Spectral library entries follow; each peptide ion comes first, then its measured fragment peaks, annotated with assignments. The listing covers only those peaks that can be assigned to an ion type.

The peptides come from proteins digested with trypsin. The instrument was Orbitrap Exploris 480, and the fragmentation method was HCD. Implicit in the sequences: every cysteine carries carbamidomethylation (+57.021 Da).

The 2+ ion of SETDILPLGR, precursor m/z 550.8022
102.055; 0.08 "Imm-E"
143.117; 0.09 "internal-LG-CO"
171.113; 0.06 "internal-LG"
175.119; 0.19 "y1"
189.087; 0.53 "a2"
199.071; 0.06 "b2-H2O"
199.180; 0.08 "internal-IL-CO"
217.081; 0.74 "b2"
227.176; 0.05 "internal-IL"
229.117; 0.11 "internal-DI"
232.141; 0.05 "y2"
300.119; 0.04 "b3-H2O"
312.156; 0.05 "internal-TDI-H2O"
318.130; 0.06 "b3"
330.166; 0.14 "internal-TDI"
415.144; 0.11 "b4-H2O"
425.249; 0.05 "y4-NH3"
433.154; 0.17 "b4"
442.277; 1.00 "y4"
528.233; 0.07 "b5-H2O"
541.795; 0.05 "precursor-H2O²⁺"
546.238; 0.11 "b5"
555.360; 0.66 "y5"
668.445; 0.32 "y6"
783.472; 0.37 "y7"
884.518; 0.61 "y8"
Match confidence: very high

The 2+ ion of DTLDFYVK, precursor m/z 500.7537
120.081; 0.12 "Imm-F"
129.102; 0.13 "y1-H2O"
130.086; 0.11 "y1-NH3"
136.076; 0.11 "Imm-Y"
147.113; 0.30 "y1"
187.143; 0.14 "internal-TL-CO"
189.087; 1.00 "a2"
197.129; 0.06 "internal-TL-H2O"
199.071; 0.16 "b2-H2O"
201.123; 0.04 "internal-LD-CO"
215.139; 0.03 "internal-TL"
217.081; 0.49 "b2"
228.170; 0.04 "y2-H2O"
229.119; 0.06 "internal-LD"
235.107; 0.03 "internal-DF-CO"
235.143; 0.02 "internal-YV-CO"
246.181; 0.25 "y2"
263.102; 0.08 "internal-DF"
263.137; 0.02 "internal-YV"
283.143; 0.02 "internal-FY-CO"
311.139; 0.07 "internal-FY"
312.155; 0.11 "b3-H2O"
330.168; 0.03 "b3"
376.186; 0.16 "internal-LDF"
409.244; 0.15 "y3"
426.165; 0.20 "internal-DFY"
427.178; 0.05 "b4-H2O"
445.195; 0.02 "b4"
525.234; 0.05 "internal-DFYV"
539.249; 0.08 "internal-LDFY"
556.312; 0.32 "y4"
574.251; 0.02 "b5-H2O"
653.328; 0.02 "y5-H2O"
671.339; 0.79 "y5"
737.319; 0.02 "b6-H2O"
784.423; 0.78 "y6"
885.466; 0.02 "y7"
Match confidence: very high